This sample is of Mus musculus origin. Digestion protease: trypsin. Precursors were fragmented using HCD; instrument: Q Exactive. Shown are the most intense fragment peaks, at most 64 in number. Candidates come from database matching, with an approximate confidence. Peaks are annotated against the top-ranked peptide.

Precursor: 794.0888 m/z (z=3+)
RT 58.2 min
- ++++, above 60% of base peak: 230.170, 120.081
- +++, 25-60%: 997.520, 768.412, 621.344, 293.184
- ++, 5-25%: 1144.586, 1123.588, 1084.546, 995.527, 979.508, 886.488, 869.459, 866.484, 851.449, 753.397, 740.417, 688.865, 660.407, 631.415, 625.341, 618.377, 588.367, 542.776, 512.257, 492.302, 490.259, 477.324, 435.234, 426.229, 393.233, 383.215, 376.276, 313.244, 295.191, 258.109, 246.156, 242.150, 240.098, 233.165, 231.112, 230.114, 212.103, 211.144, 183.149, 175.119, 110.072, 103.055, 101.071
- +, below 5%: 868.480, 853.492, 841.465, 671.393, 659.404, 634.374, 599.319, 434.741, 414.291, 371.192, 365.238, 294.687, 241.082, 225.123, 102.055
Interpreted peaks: 101.071: immonium Q, 102.055: immonium E, 110.072: immonium H, 120.081: immonium F, 175.119: y1, 212.103: internal TQ-H2O, 230.114: internal TQ, 230.170: whole tag, 240.098: internal QE-H2O, 242.150: internal LQ, 246.156: y2, 258.109: internal QE, 365.238: a1, 371.192: internal LQE, 383.215: y3, 393.233: b1, 492.302: b2, 512.257: y4, 621.344: b3, 625.341: y5, 740.417: a4, 753.397: y6, 768.412: b4, 841.465: a5, 851.449: b5-H2O, 866.484: y7, 869.459: b5, 979.508: b6-H2O, 995.527: y8, 997.520: b6, 1123.588: y9, 1144.586: b7
Best match: [+229.1629]-YVEFTQFLQELQLEHAR, 0.99
Elemental formula: C107[13C]4H167N26[15N]O31; Calculated monoisotopic mass: 2379.2426 Da; Share of listed intensity explained: 66%; Backbone bonds with an ion: 16 of 16; Protein: Electrogenic aspartate/glutamate antiporter SLC25A12, mitochondrial (Slc25a12, Q8BH59); Measured neutral mass: 2379.245 Da; Specificity: one end was not made by the enzyme; Order not fixed by the main ion series: none